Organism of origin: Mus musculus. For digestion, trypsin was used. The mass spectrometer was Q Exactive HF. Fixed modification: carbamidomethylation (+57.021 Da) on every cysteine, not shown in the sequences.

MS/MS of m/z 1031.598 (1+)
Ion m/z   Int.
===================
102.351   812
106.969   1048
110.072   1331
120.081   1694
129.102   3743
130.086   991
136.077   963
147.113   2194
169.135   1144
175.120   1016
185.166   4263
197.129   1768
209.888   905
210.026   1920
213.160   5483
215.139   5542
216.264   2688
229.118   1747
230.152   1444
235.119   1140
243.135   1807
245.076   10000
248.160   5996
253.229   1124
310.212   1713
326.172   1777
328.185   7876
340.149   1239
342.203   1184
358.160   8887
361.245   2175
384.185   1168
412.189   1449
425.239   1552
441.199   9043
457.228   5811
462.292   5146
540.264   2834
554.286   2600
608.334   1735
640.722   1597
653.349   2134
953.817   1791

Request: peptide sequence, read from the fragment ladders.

Charge 1+ and m/z 1031.598 put the neutral mass of the precursor at 1030.591 Da.

y series, reading in from the C-terminus, initial value water plus a proton (19.018):
y1 147.113: +128.095 = K
y2 248.160: +101.047 = T
y3 361.245: +113.085 = L/I
y4 462.292: +101.047 = T
The last y ion falls 569.31 short of MH+, which corresponds to residues left unassigned

b ladder from the N-terminus, baseline proton = 1.007:
b2 213.160: +212.153 = a gap that may be L/I + V (this step gives no order)
b3 328.185: +115.025 = D
b4 457.228: +129.043 = E

Joining the ladders at b 457.228 and y 462.292: 113.09 = L/I

So far the sequence reads <212.153>DELTLTK, with masses in place of the unread parts. Read L as L or I.

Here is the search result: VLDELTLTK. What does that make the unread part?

Gap 212.153 -> VL (212.152)
Total: 1030.591 Da calculated, 1030.591 Da from the precursor.

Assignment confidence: confident, 99%
Fragment assignments: 129.102 is y1-H2O, 147.113 is y1, 185.166 is a2, 213.160 is b2, 230.152 is y2-H2O, 248.160 is y2, 328.185 is b3, 340.149 is LDE-H2O internal, 358.160 is LDE internal, 361.245 is y3, 457.228 is b4, 462.292 is y4, 653.349 is b6-H2O